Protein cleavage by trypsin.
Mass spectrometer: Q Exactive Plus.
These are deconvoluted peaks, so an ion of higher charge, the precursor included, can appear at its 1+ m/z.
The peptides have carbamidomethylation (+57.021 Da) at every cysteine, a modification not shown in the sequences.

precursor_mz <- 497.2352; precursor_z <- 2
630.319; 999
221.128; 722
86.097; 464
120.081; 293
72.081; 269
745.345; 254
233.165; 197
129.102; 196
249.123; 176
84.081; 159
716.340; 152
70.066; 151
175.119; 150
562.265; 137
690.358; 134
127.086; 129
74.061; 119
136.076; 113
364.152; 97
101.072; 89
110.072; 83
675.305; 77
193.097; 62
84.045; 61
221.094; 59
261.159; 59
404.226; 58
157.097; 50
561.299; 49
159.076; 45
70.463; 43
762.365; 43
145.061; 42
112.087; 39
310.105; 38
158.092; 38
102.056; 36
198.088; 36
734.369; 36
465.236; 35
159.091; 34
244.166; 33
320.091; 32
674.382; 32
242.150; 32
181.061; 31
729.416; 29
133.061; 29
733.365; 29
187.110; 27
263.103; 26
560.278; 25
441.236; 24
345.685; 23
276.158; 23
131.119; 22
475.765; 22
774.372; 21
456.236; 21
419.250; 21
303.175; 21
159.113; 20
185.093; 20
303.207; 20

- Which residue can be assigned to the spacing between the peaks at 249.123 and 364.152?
  The observed gap, 115.029, agrees with the residue mass of aspartate (D), 115.027.

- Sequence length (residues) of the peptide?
  It contains 8 residues.

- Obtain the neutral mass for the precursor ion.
  992.456 Da, obtained as 2 × (m/z − 1.00728).

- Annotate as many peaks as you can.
  630.319 (y5) | 221.128 (a2) | 120.081 (Imm-F) | 745.345 (y6) | 249.123 (b2) | 70.066 (Imm-P) | 175.119 (y1) | 74.061 (a1) | 364.152 (b3) | 101.072 (Imm-Q) | 84.045 (Imm-E-H2O) | 404.226 (y3) | 112.087 (Imm-R-NH3) | 158.092 (y1-NH3) | 102.056 (Imm-E) | 263.103 (internal-FD) | 303.175 (y2)

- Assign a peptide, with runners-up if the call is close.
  {"TFDPETQR": 0.98}